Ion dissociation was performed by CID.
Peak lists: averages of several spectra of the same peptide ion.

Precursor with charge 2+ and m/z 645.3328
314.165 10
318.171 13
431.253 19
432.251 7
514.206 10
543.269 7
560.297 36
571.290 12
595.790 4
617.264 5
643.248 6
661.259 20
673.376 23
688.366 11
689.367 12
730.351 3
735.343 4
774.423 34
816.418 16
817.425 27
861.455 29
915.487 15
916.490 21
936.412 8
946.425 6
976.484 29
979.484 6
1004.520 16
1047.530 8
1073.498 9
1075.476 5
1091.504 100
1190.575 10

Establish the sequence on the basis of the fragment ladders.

Precursor (2+) at m/z 645.3328: neutral mass 1288.651 Da.

Reading from the C-terminal end, the y series starts at water plus a proton (19.018):
y? 318.171: +299.153 = perhaps L/I + W (order unknown)
y? 431.253: +113.082 = L/I
y? 560.297: +129.044 = E
y? 673.376: +113.079 = L/I
y? 774.423: +101.047 = T
y? 861.455: +87.032 = S
y? 976.484: +115.029 = D
y? 1091.504: +115.020 = D
y? 1190.575: +99.071 = V
From the last y ion up to MH+: 99.08 = V

b ions read from the N-terminal end; the starting point is a proton (1.007):
b? 314.165: +313.158 = a gap, not read here
b? 617.264: +303.099 = a gap, not read here
b? 730.351: +113.087 = L/I

That gives VVDDSTLEL[gap 299.153]; these steps do not settle the rest. I and L are not distinguished.

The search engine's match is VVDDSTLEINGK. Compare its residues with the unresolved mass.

299.153: NGK, 299.159 by calculation
Peptide mass: 1288.651 Da (calculated).

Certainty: 99%
Ions assigned: 314.165 b3, 318.171 y3, 431.253 y4, 432.251 y4 isotope, 543.269 y5-NH3, 560.297 y5, 595.790 y11(2+), 617.264 b6, 673.376 y6, 730.351 b7, 774.423 y7, 861.455 y8, 976.484 y9, 1073.498 y10-H2O, 1091.504 y10, 1190.575 y11